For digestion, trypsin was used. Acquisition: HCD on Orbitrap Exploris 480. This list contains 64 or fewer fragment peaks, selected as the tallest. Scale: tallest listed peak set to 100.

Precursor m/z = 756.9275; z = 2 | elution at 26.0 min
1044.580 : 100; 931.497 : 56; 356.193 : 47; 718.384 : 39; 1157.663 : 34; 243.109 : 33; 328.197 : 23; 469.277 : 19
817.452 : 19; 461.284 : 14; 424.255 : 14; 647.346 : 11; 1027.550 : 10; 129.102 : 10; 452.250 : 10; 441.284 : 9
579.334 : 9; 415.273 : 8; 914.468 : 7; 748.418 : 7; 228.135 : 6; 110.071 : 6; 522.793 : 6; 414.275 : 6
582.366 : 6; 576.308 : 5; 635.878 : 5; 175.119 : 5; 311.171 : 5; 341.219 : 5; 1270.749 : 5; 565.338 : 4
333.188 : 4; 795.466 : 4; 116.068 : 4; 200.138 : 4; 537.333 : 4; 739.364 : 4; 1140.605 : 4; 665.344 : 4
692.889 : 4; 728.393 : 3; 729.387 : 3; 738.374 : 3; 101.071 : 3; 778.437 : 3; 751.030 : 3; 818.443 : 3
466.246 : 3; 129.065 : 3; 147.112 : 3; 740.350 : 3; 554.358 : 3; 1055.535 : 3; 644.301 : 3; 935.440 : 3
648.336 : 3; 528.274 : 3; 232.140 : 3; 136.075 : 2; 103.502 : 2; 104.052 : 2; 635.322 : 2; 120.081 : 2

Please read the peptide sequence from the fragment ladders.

The neutral mass of the precursor (m/z 756.9275, 2+) is 1511.840 Da.

y ions, from the C-terminus, starting at water plus a proton (19.018):
y1 175.119: +156.101 = R
y2 232.140: +57.021 = G
y3 333.188: +101.048 = T
y4 461.284: +128.096 = K
y5 576.308: +115.024 = D
y6 647.346: +71.038 = A
y7 718.384: +71.038 = A
y8 817.452: +99.068 = V
y9 931.497: +114.045 = N
y10 1044.580: +113.083 = L/I
y11 1157.663: +113.083 = L/I
y12 1270.749: +113.086 = L/I
Between the last y ion and the whole peptide (MH+): 242.10 = a gap (could be N + Q, in either order)

b ions read from the N-terminal end; the starting point is a proton (1.007):
b ion 129.065: +128.058 = a gap (could be Q, or A + G, in either order)
b ion 243.109: +114.044 = N
b ion 356.193: +113.084 = L/I
b ion 469.277: +113.084 = L/I
b ion 582.366: +113.089 = L/I
b ion 795.466: +213.100 = a gap (could be N + V, in either order)

That gives [128.058]NLLLNVAADKTGR; these steps do not settle the rest. I and L are not distinguished.

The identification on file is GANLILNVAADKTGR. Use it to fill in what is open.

GA accounts for the 128.058 gap (calc. 128.059).
Total: 1511.842 Da calculated, 1511.840 Da from the precursor.

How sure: 99%
Peak labels:
y10: 1044.580
y9: 931.497
b4: 356.193
y7: 718.384
y11: 1157.663
b3: 243.109
a4: 328.197
b5: 469.277
y8: 817.452
y4: 461.284
y6: 647.346
y10-17: 1027.550
b5-17: 452.250
a5: 441.284
y11^2+: 579.334
y9-17: 914.468
parent-17^2+: 748.418
internal NL: 228.135
y10^2+: 522.793
b6: 582.366
y5: 576.308
y12^2+: 635.878
y1: 175.119
internal NLI: 341.219
y12: 1270.749
b6-17: 565.338
y3: 333.188
b8: 795.466
internal NL-28: 200.138
a2: 101.071
y9^2+: 466.246
b2: 129.065
y2: 232.140